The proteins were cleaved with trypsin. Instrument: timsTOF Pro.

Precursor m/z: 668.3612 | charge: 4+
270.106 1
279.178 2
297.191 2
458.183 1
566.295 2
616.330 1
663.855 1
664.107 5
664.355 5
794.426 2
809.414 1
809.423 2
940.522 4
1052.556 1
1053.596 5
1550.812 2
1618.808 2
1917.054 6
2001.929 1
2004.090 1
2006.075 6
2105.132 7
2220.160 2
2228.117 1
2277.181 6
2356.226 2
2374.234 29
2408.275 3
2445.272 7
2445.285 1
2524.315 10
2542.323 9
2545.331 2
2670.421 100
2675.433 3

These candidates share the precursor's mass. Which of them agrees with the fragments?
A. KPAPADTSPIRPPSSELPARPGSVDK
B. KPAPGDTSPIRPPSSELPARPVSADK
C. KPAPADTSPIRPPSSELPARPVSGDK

B

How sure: 99%
Peak labels:
  2670.42 precursor
  2374.23 y23
  2524.32 b25
  2542.32 y25
  2105.13 y20
  2445.27 y24
  2277.18 y22
  1917.05 y18
  1053.60 y10
  664.36 precursor-NH3++++ iso1
  664.11 precursor-NH3++++
  940.52 y9
  2356.23 y23-H2O
  297.19 b3
  1550.81 y15
  2220.16 y21
  279.18 b3-H2O
  566.30 b6
  2004.09 y19
  616.33 y6
  663.86 precursor-H2O++++
  809.41 b16++
  270.11 internal PGD